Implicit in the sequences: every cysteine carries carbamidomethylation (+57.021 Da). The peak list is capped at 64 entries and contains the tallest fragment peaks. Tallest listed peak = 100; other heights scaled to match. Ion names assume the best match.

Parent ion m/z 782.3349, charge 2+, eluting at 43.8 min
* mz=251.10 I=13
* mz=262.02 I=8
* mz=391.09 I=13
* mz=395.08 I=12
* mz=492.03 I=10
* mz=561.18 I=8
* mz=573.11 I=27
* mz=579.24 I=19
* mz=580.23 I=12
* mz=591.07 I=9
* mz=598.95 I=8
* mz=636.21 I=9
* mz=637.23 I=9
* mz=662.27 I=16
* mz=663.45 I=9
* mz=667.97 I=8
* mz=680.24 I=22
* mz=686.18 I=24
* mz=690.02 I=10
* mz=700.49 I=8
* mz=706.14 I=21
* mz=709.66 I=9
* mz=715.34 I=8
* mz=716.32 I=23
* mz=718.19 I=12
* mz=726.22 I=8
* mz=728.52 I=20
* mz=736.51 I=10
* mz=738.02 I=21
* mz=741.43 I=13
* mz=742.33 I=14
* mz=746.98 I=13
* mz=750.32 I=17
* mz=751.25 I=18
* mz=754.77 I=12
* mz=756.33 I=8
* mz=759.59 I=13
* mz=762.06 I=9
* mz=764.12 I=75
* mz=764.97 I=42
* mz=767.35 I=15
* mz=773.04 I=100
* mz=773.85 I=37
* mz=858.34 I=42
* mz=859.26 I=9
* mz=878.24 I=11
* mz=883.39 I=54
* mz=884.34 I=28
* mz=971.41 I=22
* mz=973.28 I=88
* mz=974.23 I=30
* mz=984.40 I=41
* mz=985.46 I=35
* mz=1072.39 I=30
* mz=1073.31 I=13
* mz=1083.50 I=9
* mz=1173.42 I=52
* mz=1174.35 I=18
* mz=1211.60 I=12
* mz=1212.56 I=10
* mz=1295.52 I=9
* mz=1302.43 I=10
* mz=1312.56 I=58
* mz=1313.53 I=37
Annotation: 395.08 = y3 +TFK; 686.18 = y5 +YQ; 858.34 = y7 +GD; 973.28 = y8 +D; 1072.39 = y9 +V; 1173.42 = y10 +T; 1302.43 = y11 +E; 262.02 = b2 +M[Oxidation]N; 391.09 = b3 +E; 492.03 = b4 +T; 591.07 = b5 +V; 706.14 = b6 +D; 878.24 = b8 +GD; 573.11 = b5-H2O; 773.04 = parent-H2O++; 859.26 = y7 M+1; 974.23 = y8 M+1; 1073.31 = y9 M+1; 1174.35 = y10 M+1
Match: M[Oxidation]NETVDGDYQTFK [99%]
Mods: oxidation on M1
Formula: C66H98N16O26S
Monoisotopic mass: 1562.6559 Da
Precursor error: -0.4 ppm
Share of listed intensity explained: 38%
Bonds covered: 7 of 12
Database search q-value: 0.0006
Taxon: Escherichia coli
Precursor neutral mass: 1562.655 Da
Peptide ends: one end was not made by the enzyme

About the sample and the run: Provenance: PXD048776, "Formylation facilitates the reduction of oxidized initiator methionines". The sample was taken from Escherichia coli. The sample: method: C18 nanoLC, Orbitrap Fusion Lumos, positive mode, DDA CID. Cleavage enzyme: trypsin. Fragmentation was carried out by CID. Low-resolution MS/MS; allow 0.5 m/z on fragment masses.